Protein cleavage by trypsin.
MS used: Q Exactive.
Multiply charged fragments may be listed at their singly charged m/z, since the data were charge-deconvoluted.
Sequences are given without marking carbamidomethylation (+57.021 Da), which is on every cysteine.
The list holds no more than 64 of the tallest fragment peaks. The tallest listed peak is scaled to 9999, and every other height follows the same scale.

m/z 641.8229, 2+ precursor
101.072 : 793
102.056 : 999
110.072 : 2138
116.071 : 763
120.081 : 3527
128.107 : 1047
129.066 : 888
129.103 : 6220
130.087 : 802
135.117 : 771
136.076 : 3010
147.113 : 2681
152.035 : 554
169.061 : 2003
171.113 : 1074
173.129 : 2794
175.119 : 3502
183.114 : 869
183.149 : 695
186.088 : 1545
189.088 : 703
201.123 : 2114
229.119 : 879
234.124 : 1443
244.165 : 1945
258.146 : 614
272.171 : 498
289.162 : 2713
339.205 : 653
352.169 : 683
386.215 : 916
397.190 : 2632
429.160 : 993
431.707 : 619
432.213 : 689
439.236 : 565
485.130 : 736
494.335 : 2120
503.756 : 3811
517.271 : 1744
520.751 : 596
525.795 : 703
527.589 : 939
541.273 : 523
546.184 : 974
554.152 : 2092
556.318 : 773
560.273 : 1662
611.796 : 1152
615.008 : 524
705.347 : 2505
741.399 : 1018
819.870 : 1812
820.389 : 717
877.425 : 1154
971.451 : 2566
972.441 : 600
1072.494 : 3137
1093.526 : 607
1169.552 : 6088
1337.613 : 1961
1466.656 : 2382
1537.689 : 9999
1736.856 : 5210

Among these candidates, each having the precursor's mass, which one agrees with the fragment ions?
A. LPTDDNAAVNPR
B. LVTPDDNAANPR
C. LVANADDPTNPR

LPTDDNAAVNPR, option A. Matched ions (b and y): 8 for A, 4 for B and 4 for C.

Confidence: 99%
Fragment assignments:
175.119 → y1
183.149 → a2
272.171 → y2
386.215 → y3
556.318 → y5
741.399 → y7
971.451 → y9
1072.494 → y10
1169.552 → y11